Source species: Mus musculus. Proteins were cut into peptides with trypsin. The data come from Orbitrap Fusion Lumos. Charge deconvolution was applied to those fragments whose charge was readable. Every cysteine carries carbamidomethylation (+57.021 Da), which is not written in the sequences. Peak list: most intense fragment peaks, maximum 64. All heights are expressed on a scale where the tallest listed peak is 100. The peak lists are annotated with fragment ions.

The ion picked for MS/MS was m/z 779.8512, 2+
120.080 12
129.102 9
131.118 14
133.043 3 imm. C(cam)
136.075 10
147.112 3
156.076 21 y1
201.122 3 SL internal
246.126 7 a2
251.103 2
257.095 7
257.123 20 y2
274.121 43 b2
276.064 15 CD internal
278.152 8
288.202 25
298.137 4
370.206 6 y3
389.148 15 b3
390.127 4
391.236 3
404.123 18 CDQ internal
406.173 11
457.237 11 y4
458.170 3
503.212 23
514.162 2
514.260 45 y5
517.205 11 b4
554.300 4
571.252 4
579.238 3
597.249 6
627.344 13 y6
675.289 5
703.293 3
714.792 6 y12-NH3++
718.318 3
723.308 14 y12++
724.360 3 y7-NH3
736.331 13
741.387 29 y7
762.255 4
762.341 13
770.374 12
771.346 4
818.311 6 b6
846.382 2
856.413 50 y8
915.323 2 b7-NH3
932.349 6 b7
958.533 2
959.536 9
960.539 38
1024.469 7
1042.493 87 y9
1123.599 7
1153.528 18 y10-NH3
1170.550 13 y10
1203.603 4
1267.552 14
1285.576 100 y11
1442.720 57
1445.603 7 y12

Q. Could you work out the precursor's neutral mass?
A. Taking the proton mass 1.00728 off the m/z and then multiplying by 2 gives 1557.688 Da.

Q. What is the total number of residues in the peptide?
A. The peptide has 13 residues.

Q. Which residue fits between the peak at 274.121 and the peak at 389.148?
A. A gap of 115.027 fits aspartate (D), residue mass 115.027.

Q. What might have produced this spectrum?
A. ICDQWDNLGSLTH
Assignment confidence: high

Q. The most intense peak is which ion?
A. Identity of m/z 1285.576: y11 - the last 11 residues (DQWDNLGSLTH), charge 1+.